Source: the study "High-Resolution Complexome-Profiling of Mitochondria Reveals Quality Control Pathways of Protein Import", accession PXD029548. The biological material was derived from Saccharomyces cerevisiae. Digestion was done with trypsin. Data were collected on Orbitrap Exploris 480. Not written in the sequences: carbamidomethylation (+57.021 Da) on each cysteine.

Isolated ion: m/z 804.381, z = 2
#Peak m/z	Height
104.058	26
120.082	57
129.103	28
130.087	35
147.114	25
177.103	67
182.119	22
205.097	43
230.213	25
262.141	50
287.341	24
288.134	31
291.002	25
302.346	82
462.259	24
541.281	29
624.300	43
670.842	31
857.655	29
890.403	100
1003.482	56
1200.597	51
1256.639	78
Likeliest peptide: GFM[Oxidation]GPVIHEQSFDK (99%)
PTMs: oxidation on M3; Theoretical neutral mass: 1606.7450 Da; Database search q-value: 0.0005; Measured neutral mass: 1606.747 Da
Matched peaks: y7 at 890.403, y11 at 1256.639, a2 at 177.103, immonium F at 120.082, y8 at 1003.482, y2 at 262.141, y5 at 624.300, b2 at 205.097, y1-NH3 at 130.087, b3-CH4SO at 288.134, b6-CH4SO at 541.281, y1-H2O at 129.103, y1 at 147.114